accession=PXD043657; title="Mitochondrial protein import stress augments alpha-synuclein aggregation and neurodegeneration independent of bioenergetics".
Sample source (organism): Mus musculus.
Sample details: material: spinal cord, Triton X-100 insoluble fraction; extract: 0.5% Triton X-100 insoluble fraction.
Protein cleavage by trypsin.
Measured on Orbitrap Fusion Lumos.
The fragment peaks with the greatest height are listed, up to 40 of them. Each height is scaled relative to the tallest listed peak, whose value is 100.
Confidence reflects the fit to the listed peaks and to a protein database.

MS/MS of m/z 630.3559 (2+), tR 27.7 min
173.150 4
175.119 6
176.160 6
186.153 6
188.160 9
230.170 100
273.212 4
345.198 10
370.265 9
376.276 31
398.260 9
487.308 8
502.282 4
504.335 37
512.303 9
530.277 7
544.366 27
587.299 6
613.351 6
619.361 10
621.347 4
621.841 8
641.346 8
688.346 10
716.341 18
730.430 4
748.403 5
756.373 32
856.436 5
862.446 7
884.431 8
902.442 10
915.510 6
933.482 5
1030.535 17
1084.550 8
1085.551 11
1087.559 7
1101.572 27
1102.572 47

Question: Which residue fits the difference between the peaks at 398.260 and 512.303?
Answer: The observed gap, 114.043, agrees with the residue mass of asparagine (N), 114.043.

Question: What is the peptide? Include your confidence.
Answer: (tmt)-PANEDQK(tmt) (confidence 0.90)

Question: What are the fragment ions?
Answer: whole tag (230.170); a2 (370.265); y1 (376.276); b2 (398.260); y2-17 (487.308); y2 (504.335); b3 (512.303); a4 (613.351); y3 (619.361); prec-18(2+) (621.347); prec-17(2+) (621.841); b4 (641.346); y4 (748.403); b5 (756.373); a6 (856.436); y5 (862.446); b6 (884.431); y6 (933.482)

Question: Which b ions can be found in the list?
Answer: b2, b3, b4, b5 and b6.

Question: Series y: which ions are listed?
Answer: y1, y2, y3, y4, y5 and y6.

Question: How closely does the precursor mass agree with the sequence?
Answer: The error is +3.9 ppm relative to the theoretical m/z of 630.3534.

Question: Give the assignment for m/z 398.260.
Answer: m/z 398.260 is assigned as b2, that is, the first 2 residues (PA), charge 1+.